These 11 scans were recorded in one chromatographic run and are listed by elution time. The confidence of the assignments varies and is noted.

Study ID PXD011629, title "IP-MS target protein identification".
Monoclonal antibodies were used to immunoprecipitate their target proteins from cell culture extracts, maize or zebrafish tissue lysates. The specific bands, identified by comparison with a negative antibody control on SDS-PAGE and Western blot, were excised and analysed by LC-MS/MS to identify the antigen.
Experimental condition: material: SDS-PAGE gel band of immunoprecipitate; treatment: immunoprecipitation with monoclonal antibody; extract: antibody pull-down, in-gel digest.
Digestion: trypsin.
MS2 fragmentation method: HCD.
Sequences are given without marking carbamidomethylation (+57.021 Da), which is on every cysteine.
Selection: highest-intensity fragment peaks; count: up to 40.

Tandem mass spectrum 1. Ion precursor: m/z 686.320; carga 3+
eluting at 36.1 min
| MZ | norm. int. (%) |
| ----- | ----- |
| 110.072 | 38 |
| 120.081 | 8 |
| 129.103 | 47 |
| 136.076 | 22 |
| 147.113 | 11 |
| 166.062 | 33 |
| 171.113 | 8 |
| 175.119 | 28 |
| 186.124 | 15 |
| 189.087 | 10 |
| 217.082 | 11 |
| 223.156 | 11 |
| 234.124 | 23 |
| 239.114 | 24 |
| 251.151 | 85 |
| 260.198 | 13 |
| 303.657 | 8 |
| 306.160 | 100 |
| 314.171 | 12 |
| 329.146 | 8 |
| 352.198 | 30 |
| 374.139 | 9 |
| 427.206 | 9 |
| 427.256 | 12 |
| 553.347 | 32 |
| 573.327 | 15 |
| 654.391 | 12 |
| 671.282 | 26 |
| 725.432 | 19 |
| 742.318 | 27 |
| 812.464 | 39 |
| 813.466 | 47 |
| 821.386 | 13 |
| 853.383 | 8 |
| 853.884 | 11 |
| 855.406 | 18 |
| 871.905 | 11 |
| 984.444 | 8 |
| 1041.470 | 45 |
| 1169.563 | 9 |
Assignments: 110.072 = imm(H); 136.076 = imm(Y); 175.119 = y1; 186.124 = KG internal; 223.156 = a2; 239.114 = HT internal; 251.151 = b2; 306.160 = y2; 314.171 = ELA internal; 352.198 = b3; 374.139 = PM(ox)E internal; 671.282 = y5; 742.318 = y6; 821.386 = y14-CH4SO^2; 853.383 = y14^2; 853.884 = y14^2 isotope; 855.406 = y7; 984.444 = y8; 1041.470 = y9; 1169.563 = y10
Putative peptide: IHTPM(ox)EYKGELASYDMR
Probability correct: 99%
Molecular formula: C89H137N23O29S2
Cleavages seen: 10 of 16
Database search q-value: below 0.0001
Looks chimeric with: SEDNLSATPPALR (2+, m/z 685.85): 217.082 = b2; 553.347 = y5; 654.391 = y6; 725.432 = y7; 812.464 = y8

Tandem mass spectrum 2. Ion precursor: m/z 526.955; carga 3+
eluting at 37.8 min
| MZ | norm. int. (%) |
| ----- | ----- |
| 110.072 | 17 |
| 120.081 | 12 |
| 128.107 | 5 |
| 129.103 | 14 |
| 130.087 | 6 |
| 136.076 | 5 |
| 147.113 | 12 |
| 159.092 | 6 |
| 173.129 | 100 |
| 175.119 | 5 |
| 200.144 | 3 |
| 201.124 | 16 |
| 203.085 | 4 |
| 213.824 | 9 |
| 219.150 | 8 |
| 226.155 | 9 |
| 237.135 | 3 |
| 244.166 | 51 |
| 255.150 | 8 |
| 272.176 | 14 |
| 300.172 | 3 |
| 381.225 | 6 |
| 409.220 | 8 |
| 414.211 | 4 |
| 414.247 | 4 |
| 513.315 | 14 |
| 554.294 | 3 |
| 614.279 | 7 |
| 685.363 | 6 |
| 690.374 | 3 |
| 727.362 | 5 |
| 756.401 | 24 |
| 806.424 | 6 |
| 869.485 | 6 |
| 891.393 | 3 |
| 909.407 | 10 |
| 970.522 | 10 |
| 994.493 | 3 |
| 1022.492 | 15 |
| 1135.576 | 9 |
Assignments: 110.072 = imm(H); 129.103 = y1-H2O; 130.087 = y1-NH3; 147.113 = y1; 173.129 = a2; 201.124 = b2; 226.155 = y2-H2O; 237.135 = VH internal; 244.166 = y2; 409.220 = ATVH internal; 554.294 = y10^2; 614.279 = PDSSNL internal; 970.522 = y9
Putative peptide: SLATVHPDSSNLIPK
Probability correct: 90%
Molecular formula: C69H115N19O23
Cleavages seen: 5 of 14
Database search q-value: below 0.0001

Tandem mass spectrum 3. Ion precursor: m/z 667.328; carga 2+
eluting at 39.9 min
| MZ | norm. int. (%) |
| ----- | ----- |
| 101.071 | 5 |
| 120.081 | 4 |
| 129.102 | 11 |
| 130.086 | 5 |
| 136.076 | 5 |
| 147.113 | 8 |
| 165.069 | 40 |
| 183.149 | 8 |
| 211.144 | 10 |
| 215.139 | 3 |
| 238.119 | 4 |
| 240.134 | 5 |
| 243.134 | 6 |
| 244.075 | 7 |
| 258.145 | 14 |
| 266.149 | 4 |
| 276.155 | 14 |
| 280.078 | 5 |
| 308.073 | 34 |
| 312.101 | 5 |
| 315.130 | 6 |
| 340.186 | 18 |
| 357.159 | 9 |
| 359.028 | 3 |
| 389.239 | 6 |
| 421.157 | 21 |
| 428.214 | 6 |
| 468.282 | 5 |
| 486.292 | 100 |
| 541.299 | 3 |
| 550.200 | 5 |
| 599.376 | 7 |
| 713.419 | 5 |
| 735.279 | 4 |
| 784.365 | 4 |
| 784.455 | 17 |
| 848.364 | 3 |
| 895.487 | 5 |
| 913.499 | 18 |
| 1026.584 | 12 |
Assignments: 129.102 = y1-H2O; 130.086 = y1-NH3; 147.113 = y1; 183.149 = IP-CO internal; 211.144 = IP internal; 215.139 = LE-CO internal; 243.134 = LE internal; 244.075 = b2-CH4SO; 258.145 = y2-H2O; 276.155 = y2; 280.078 = a2; 308.073 = b2; 315.130 = EAN internal; 340.186 = PLE internal; 357.159 = b3-CH4SO; 389.239 = y3; 421.157 = b3; 428.214 = LEAN internal; 468.282 = y4-H2O; 486.292 = y4; 550.200 = b4; 599.376 = y5; 713.419 = y6; 735.279 = b6; 784.365 = b7-CH4SO; 784.455 = y7; 848.364 = b7; 895.487 = y8-H2O; 913.499 = y8; 1026.584 = y9
Putative peptide: M(ox)CLEANIPLEK
Probability correct: 99%
Molecular formula: C56H96N14O19S2
Cleavages seen: 9 of 10
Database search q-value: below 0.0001

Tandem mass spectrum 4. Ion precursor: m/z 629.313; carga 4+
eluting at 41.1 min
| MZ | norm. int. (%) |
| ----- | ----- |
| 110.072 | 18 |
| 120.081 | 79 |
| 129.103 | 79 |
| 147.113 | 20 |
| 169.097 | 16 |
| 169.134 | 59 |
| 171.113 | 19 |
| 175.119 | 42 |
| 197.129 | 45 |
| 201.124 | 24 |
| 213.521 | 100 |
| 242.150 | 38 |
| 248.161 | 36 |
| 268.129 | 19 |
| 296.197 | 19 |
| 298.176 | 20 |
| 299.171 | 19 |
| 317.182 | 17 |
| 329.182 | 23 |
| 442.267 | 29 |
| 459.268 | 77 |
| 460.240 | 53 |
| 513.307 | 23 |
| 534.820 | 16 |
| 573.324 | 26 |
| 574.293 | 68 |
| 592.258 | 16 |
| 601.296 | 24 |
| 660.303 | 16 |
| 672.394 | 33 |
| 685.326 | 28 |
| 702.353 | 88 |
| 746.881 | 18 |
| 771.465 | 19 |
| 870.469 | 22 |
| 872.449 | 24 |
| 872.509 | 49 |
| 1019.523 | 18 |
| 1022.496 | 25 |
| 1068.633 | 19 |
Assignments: 120.081 = imm(F); 175.119 = y1; 299.171 = GLQ internal; 459.268 = y4; 574.293 = y5; 660.303 = b6; 685.326 = y6-NH3; 702.353 = y6; 746.881 = y14^2; 872.449 = y8; 1019.523 = y9; 1022.496 = b10
Putative peptide: MKEPSSPPPAPTSSTFGLQDGNLR
Probability correct: 90%
Molecular formula: C108H172N30O37S
Cleavages seen: 8 of 23
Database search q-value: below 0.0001
Looks chimeric with: STPVTVVLPDTK (2+, m/z 628.86): 147.113 = y1; 248.161 = y2; 460.240 = y4; 573.324 = y5; 672.394 = y6; 771.465 = y7; 872.509 = y8; 1068.633 = y10

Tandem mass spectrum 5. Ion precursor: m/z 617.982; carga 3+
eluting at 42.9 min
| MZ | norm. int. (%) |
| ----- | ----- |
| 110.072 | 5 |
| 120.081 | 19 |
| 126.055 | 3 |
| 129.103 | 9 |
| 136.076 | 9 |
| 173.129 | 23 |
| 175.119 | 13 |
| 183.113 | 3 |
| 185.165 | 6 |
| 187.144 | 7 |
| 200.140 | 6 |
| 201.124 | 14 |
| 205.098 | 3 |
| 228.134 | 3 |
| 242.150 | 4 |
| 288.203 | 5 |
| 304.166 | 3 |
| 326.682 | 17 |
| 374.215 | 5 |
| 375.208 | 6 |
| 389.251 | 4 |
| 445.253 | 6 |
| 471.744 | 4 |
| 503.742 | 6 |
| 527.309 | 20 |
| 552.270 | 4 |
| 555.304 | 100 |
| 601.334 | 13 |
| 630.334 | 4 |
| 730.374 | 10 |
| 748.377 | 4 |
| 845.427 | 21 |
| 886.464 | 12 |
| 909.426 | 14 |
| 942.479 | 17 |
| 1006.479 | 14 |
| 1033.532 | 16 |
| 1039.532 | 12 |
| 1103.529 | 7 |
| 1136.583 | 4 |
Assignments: 120.081 = imm(F); 175.119 = y1; 205.098 = FG internal; 326.682 = b6^2; 375.208 = b7^2; 471.744 = y10-CH4SO^2; 503.742 = y10^2; 527.309 = a5; 552.270 = y11^2; 555.304 = b5; 748.377 = y8-CH4SO; 845.427 = y9-CH4SO; 909.426 = y9; 942.479 = y10-CH4SO; 1006.479 = y10; 1039.532 = y11-CH4SO; 1103.529 = y11; 1136.583 = y12-CH4SO
Putative peptide: RGPPFPPPPPGAM(ox)FGASR
Probability correct: 90%
Molecular formula: C85H126N24O21S
Cleavages seen: 6 of 17
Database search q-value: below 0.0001

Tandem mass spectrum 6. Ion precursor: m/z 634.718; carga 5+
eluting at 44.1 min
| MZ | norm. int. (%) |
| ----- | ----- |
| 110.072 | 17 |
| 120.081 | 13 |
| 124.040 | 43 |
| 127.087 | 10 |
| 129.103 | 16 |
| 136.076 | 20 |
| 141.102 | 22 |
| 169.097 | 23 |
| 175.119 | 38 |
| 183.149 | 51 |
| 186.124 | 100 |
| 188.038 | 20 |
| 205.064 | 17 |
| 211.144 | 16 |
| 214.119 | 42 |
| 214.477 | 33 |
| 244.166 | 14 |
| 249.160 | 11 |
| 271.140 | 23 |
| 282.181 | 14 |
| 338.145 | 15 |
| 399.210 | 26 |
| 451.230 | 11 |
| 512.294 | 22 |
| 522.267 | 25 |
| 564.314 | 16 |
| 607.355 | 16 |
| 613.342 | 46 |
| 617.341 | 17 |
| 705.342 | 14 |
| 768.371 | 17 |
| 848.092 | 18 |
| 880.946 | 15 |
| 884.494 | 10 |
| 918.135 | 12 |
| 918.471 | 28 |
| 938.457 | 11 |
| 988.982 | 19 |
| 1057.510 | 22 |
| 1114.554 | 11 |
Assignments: 110.072 = imm(H); 175.119 = y1; 183.149 = PI-CO internal; 186.124 = a2; 211.144 = PI internal; 214.119 = b2; 271.140 = b3; 282.181 = PIA internal; 338.145 = AHE internal; 399.210 = y3; 512.294 = y4; 613.342 = y5; 880.946 = y17^2; 884.494 = y8; 938.457 = y18^2; 988.982 = y19^2; 1057.510 = b20^2
Putative peptide: NVGMPIAM(ox)LLHTDGAHERPGGDATVTISHR
Probability correct: 55%
Alternatives: NVGM(ox)PIAMLLHTDGAHERPGGDATVTISHR - 35%
The doubt is over which residue is modified.

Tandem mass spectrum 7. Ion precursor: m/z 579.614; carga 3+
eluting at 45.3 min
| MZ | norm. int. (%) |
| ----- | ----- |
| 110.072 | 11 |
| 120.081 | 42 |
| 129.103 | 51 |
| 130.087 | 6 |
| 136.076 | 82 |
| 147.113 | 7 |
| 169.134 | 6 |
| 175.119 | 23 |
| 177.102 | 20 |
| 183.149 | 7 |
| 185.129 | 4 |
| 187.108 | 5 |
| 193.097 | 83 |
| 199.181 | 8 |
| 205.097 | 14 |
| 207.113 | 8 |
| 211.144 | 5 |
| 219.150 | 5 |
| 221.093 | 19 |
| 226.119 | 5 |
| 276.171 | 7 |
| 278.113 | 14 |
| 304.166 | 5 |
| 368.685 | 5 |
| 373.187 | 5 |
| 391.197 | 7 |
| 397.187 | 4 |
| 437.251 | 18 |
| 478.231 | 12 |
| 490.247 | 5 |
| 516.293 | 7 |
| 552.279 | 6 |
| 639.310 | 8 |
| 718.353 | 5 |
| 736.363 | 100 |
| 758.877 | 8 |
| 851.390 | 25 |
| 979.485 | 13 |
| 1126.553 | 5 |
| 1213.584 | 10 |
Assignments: 120.081 = imm(F); 136.076 = imm(Y); 175.119 = y1; 177.102 = GF-CO internal; 187.108 = VS internal; 193.097 = a2; 205.097 = GF internal; 221.093 = b2; 276.171 = FK internal; 278.113 = b3; 304.166 = GFV internal; 368.685 = y6^2; 391.197 = FKD internal; 437.251 = y3; 478.231 = SFKD internal; 490.247 = y8^2; 552.279 = y4; 639.310 = y5; 718.353 = y6-H2O; 736.363 = y6; 758.877 = y13^2; 851.390 = y7; 979.485 = y8; 1126.553 = y9; 1213.584 = y10
Putative peptide: GYGFVSFKDPSDYVR
Probability correct: 99%
Molecular formula: C81H113N19O24
Cleavages seen: 11 of 14
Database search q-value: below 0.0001

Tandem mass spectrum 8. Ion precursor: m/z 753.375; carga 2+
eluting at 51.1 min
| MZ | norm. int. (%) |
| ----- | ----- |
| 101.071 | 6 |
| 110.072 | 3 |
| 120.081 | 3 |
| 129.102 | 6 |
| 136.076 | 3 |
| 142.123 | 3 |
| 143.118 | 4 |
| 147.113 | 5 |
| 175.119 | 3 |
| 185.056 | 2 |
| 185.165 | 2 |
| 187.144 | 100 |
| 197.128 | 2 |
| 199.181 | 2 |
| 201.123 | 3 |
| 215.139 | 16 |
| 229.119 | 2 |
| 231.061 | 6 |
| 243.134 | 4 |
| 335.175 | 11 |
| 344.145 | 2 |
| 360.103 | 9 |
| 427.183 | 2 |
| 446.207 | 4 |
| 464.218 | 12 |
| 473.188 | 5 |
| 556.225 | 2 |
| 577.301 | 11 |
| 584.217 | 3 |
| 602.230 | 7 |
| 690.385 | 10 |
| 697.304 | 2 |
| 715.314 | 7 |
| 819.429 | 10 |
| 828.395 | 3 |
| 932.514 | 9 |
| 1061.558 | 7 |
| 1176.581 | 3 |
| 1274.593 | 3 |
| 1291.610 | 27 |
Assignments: 101.071 = imm(Q); 175.119 = y1; 201.123 = b2; 427.183 = b4-H2O; 556.225 = b5-H2O; 819.429 = y7; 932.514 = y8; 1061.558 = y9
Putative peptide: TVDEELTSAEKQR
Probability correct: 90%
Molecular formula: C61H104N18O26
Cleavages seen: 5 of 12
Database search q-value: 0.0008

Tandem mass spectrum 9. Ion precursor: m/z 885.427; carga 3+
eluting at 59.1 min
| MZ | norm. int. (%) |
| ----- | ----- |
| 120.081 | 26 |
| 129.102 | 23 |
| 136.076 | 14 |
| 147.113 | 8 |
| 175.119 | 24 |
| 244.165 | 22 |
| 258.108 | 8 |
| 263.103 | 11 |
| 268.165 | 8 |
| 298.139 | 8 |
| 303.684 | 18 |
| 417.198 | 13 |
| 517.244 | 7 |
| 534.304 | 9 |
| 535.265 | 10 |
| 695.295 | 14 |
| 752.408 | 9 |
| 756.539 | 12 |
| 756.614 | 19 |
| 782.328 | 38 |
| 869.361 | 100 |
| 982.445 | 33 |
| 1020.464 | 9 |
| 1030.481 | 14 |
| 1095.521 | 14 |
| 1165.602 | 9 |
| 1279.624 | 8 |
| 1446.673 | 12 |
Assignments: 120.081 = imm(F); 175.119 = y1; 298.139 = b3-H2O; 417.198 = b4; 517.244 = PGSFQ internal; 535.265 = y4; 695.295 = y5; 782.328 = y6; 869.361 = y7; 982.445 = y8; 1020.464 = b10; 1095.521 = y9; 1446.673 = b14
Putative peptide: LSDTPGSFQSPSLEILLSSCSLCR
Probability correct: 90%
Molecular formula: C112H184N30O40S2
Cleavages seen: 10 of 23
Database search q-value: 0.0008

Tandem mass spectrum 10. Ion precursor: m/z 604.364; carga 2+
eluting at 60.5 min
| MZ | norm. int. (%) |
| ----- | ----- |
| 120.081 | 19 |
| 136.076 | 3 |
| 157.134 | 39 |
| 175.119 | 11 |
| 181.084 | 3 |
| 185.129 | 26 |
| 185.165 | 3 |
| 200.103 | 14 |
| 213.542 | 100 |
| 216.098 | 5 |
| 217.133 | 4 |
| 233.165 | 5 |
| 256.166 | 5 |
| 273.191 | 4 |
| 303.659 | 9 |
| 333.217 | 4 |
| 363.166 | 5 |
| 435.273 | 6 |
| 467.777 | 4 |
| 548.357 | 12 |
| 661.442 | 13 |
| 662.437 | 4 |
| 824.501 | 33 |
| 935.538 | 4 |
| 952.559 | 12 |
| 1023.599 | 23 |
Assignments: 120.081 = imm(F); 136.076 = imm(Y); 157.134 = a2; 175.119 = y1; 185.129 = b2; 200.103 = AQ internal; 256.166 = b3; 363.166 = AQY internal; 435.273 = y3; 548.357 = y4; 661.442 = y5; 824.501 = y6; 935.538 = y7-NH3; 952.559 = y7; 1023.599 = y8
Putative peptide: ALAQYLLFLR
Probability correct: 99%
Molecular formula: C59H94N14O13
Cleavages seen: 7 of 9
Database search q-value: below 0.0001

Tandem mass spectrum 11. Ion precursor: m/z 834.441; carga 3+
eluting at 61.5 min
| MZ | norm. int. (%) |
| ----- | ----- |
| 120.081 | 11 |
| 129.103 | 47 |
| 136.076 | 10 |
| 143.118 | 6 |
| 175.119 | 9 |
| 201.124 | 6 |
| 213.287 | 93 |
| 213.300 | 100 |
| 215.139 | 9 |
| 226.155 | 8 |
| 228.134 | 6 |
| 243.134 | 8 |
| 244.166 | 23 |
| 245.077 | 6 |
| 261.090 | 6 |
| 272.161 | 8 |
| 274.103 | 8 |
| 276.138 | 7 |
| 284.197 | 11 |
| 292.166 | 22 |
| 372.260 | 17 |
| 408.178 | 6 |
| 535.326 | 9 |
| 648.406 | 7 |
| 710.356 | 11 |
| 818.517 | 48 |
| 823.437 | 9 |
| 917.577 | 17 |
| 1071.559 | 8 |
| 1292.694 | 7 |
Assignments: 129.103 = y1-H2O; 136.076 = imm(Y); 226.155 = y2-H2O; 244.166 = y2; 274.103 = SEG internal; 276.138 = b2; 284.197 = GII internal; 372.260 = y3; 535.326 = y4; 648.406 = y5; 710.356 = b6; 818.517 = y7; 823.437 = b7; 917.577 = y8; 1292.694 = y11
Putative peptide: M(ox)KGYTLLSEGIDEMVGIIYKPK
Probability correct: 90%
Molecular formula: C113H185N25O34S2
Cleavages seen: 10 of 21
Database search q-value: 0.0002